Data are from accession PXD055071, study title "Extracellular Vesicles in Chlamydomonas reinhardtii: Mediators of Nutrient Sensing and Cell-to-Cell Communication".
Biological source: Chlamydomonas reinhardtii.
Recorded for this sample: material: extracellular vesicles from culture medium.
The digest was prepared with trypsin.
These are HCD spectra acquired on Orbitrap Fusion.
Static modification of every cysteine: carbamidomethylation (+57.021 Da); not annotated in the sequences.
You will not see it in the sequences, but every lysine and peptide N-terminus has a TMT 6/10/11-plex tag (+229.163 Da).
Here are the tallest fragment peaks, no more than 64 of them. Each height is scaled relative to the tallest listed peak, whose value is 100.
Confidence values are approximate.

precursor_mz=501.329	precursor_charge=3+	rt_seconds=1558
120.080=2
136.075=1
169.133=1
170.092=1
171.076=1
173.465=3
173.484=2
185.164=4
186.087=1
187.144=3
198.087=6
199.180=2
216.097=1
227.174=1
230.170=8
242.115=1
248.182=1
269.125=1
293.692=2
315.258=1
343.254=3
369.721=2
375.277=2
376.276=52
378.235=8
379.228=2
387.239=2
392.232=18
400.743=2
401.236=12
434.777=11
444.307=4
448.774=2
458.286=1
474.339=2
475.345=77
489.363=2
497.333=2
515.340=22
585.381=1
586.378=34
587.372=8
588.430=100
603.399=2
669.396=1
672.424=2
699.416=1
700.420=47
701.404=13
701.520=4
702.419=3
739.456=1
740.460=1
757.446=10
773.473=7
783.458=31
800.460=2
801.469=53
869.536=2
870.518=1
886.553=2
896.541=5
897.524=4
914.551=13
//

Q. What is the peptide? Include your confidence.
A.
* LTAANTIIVK - firm, 99%

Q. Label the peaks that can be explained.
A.
mz,ion
186.087,int AN
198.087,int NT-H2O
199.180,int II-CO
216.097,int NT
227.174,int II
230.170,cleaved tag
315.258,a1
343.254,b1
376.276,y1
444.307,b2
475.345,y2
497.333,b3-H2O
515.340,b3
586.378,b4
588.430,y3
672.424,a5
700.420,b5
701.520,y4
773.473,a6
783.458,b6-H2O
801.469,b6
886.553,a7
896.541,b7-H2O
897.524,b7-NH3
914.551,b7

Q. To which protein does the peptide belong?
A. Uncharacterized protein (CHLRE_09g392867v5, A0A2K3DCH9), residues 733 to 742; it is shared, with other genes numbering 1.

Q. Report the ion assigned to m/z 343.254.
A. m/z 343.254 is identified as b1, representing the first residue (L), charge 1+.